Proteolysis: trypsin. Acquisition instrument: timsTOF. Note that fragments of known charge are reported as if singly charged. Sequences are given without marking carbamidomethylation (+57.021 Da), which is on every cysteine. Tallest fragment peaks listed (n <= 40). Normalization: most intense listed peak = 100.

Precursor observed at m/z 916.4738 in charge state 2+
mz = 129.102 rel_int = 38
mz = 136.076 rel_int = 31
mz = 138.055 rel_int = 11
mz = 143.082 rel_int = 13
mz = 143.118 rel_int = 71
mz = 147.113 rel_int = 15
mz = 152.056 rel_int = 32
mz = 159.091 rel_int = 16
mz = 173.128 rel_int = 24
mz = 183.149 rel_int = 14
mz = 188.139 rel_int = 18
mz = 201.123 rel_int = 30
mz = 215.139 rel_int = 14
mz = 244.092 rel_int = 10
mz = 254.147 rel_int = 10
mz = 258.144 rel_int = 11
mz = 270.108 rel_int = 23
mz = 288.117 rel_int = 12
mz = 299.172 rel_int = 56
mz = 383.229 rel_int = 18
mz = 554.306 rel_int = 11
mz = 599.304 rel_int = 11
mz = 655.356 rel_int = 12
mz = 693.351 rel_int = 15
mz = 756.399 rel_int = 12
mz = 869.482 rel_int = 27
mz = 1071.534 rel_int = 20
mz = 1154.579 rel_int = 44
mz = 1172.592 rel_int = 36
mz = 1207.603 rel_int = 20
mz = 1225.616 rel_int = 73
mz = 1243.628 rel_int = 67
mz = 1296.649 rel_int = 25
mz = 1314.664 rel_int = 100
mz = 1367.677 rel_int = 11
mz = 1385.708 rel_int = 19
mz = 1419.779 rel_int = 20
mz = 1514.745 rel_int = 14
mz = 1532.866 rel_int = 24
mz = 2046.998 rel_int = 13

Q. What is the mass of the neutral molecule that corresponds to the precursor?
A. Neutral mass: 1830.933 Da; formula: (m/z − 1.00728) × 2.

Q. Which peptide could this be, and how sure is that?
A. RTGPAATTLSDTAAAESLV (secure, 99%)

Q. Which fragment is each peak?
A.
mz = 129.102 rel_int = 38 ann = unknown
mz = 136.076 rel_int = 31 ann = unknown
mz = 138.055 rel_int = 11 ann = unknown
mz = 143.082 rel_int = 13 ann = int(AA)
mz = 143.118 rel_int = 71 ann = unknown
mz = 147.113 rel_int = 15 ann = unknown
mz = 152.056 rel_int = 32 ann = unknown
mz = 159.091 rel_int = 16 ann = unknown
mz = 173.128 rel_int = 24 ann = int(LS-CO)
mz = 183.149 rel_int = 14 ann = unknown
mz = 188.139 rel_int = 18 ann = unknown
mz = 201.123 rel_int = 30 ann = int(LS)
mz = 215.139 rel_int = 14 ann = int(TL)
mz = 244.092 rel_int = 10 ann = unknown
mz = 254.147 rel_int = 10 ann = unknown
mz = 258.144 rel_int = 11 ann = unknown
mz = 270.108 rel_int = 23 ann = int(DTA-H2O)
mz = 288.117 rel_int = 12 ann = int(DTA)
mz = 299.172 rel_int = 56 ann = unknown
mz = 383.229 rel_int = 18 ann = unknown
mz = 554.306 rel_int = 11 ann = b6+
mz = 599.304 rel_int = 11 ann = unknown
mz = 655.356 rel_int = 12 ann = b7+
mz = 693.351 rel_int = 15 ann = b15++
mz = 756.399 rel_int = 12 ann = b8+
mz = 869.482 rel_int = 27 ann = b9+
mz = 1071.534 rel_int = 20 ann = b11+
mz = 1154.579 rel_int = 44 ann = b12-H2O+
mz = 1172.592 rel_int = 36 ann = b12+
mz = 1207.603 rel_int = 20 ann = unknown
mz = 1225.616 rel_int = 73 ann = b13-H2O+
mz = 1243.628 rel_int = 67 ann = b13+
mz = 1296.649 rel_int = 25 ann = b14-H2O+
mz = 1314.664 rel_int = 100 ann = b14+
mz = 1367.677 rel_int = 11 ann = b15-H2O+
mz = 1385.708 rel_int = 19 ann = b15+
mz = 1419.779 rel_int = 20 ann = unknown
mz = 1514.745 rel_int = 14 ann = b16+
mz = 1532.866 rel_int = 24 ann = unknown
mz = 2046.998 rel_int = 13 ann = unknown

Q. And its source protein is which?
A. Protein disulfide-isomerase (P4hb, P09103), residues 134 to 152.

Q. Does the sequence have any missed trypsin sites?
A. After R1; 1 in total.

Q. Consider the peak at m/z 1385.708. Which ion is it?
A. m/z 1385.708 represents b15+, namely the first 15 residues (RTGPAATTLSDTAAA), charge 1+.

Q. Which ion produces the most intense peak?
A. Identity of m/z 1314.664: b14+ - the first 14 residues (RTGPAATTLSDTAA), charge 1+.